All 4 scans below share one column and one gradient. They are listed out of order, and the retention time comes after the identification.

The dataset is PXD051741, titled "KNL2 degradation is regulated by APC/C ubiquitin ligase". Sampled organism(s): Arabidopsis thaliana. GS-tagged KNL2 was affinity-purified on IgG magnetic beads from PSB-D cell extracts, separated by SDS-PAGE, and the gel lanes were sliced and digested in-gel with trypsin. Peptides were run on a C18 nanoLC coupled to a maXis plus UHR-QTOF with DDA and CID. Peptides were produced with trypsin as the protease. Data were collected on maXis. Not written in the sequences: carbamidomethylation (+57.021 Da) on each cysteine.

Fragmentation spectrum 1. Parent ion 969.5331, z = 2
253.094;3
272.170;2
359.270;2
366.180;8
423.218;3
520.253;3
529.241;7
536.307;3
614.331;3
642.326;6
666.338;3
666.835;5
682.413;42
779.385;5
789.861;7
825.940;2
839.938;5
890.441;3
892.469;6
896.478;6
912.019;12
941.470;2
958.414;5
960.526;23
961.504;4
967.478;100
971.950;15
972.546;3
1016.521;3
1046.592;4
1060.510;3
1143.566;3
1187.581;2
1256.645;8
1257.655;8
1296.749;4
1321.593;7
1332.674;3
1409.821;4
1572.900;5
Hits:
1. DHIYLHLNHLPPEVLK	secure, 99%
Matched peaks: y3 = 359.270, y6 = 682.413, y9 = 1046.592, y11 = 1296.749, y12 = 1409.821, y13 = 1572.900, y15++ = 912.019, b2 = 253.094, b3 = 366.180, b4 = 529.241, b5 = 642.326, b6 = 779.385, b7 = 892.469, b9 = 1143.566, b10 = 1256.645, b14++ = 839.938, b15++ = 896.478, a5 = 614.331, precursor-H2O++ = 960.526, PPEVL internal = 536.307, b10 13C = 1257.655
tR = 40.0 min

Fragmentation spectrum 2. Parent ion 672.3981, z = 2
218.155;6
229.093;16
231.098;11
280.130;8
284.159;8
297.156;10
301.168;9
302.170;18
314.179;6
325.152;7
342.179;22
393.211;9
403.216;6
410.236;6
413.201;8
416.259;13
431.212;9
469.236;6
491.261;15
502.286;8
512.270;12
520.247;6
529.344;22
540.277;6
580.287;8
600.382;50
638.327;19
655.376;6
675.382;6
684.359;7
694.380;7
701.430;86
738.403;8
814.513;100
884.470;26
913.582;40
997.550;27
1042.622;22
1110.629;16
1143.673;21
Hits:
1. SLTEVITAIIQR	secure, 99%
Matched peaks: y3 = 416.259, y4 = 529.344, y5 = 600.382, y6 = 701.430, y7 = 814.513, y8 = 913.582, y9 = 1042.622, y10 = 1143.673, b3 = 302.170, b4 = 431.212, b3-H2O = 284.159, b4-H2O = 413.201, b5-H2O = 512.270, a4 = 403.216, TE internal = 231.098
tR = 67.0 min

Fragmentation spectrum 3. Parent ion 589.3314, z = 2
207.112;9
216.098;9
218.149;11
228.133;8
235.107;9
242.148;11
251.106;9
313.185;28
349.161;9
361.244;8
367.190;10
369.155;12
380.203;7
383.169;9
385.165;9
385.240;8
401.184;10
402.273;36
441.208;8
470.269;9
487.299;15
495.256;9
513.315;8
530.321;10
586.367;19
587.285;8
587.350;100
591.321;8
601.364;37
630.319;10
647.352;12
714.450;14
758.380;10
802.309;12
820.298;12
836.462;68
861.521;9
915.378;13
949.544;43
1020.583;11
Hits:
1. QSTFLAQLAAK	secure, 99%
Matched peaks: y2 = 218.149, y4 = 402.273, y5 = 530.321, y6 = 601.364, y7 = 714.450, y8 = 861.521, b2 = 216.098, y4-NH3 = 385.240, b6-H2O = 630.319, b7-H2O = 758.380, LAQ internal = 313.185
tR = 42.2 min

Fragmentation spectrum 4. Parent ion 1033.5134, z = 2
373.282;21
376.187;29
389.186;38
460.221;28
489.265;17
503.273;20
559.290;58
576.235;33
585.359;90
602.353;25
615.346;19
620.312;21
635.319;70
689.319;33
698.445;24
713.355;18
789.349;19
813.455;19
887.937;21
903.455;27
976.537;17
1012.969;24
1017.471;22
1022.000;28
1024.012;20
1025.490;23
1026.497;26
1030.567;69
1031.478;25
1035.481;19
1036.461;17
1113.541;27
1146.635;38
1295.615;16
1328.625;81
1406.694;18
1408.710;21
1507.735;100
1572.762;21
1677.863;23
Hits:
1. M(ox)IQAVDDMLGYDIPDLLK	secure, 99%
Matched peaks: y3 = 373.282, y5 = 585.359, y6 = 698.445, y8 = 976.537, y10 = 1146.635, y13 = 1507.735, y16++ = 903.455, b3 = 389.186, b4 = 460.221, b5 = 559.290, b7 = 789.349, b10-CH4SO = 1026.497
tR = 73.0 min